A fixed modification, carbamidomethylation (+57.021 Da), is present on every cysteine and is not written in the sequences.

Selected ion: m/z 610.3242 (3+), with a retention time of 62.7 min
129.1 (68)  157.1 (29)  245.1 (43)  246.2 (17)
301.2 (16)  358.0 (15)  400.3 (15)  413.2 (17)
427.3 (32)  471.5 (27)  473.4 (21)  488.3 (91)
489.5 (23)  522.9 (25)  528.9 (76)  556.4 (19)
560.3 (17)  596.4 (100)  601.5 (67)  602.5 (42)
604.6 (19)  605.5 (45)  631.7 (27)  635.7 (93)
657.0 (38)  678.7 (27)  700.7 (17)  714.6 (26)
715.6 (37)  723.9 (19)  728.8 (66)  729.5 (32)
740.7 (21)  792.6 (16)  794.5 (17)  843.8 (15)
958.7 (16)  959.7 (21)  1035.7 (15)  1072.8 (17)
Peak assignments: 129.1 is y1-H2O, 301.2 is y5++, 358.0 is y6++ or y9+++, 400.3 is y3-NH3, 413.2 is b4-H2O, 427.3 is b8-H2O++, 488.3 is y4, 489.5 is y4 13C, 528.9 is y14+++, 560.3 is b5, 601.5 is y5, 604.6 is p-H2O+++, 635.7 is y11++, 714.6 is y6, 728.8 is y13++, 792.6 is y14++, 843.8 is y7, 958.7 is y8
Peptide candidates:
1) [Carbamyl]-AMKGEPTIDELIANRK, 0.85
2) something else, 0.15
Modifications: carbamylation on the N-terminus | Chemical formula: C77H133N23O26S | Error: -0.3 ppm | Source protein: Formaldehyde activating enzyme homolog (fae, A0A2N9AUZ8) | Residues: 154-169 | Measured neutral mass: 1827.951 Da | Residues whose order the peaks leave open: A1-M2, G4-E5, P6-I8, A13-K16

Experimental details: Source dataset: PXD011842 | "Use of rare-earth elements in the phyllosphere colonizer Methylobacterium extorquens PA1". The sample under study is from Methylorubrum extorquens PA1. Experimental condition: strain: PA1; material: bacterial cells. The protease used was trypsin. Which instrument and fragmentation? Orbitrap Fusion and HCD. Fragments were measured at unit resolution, so match them within 0.5 m/z.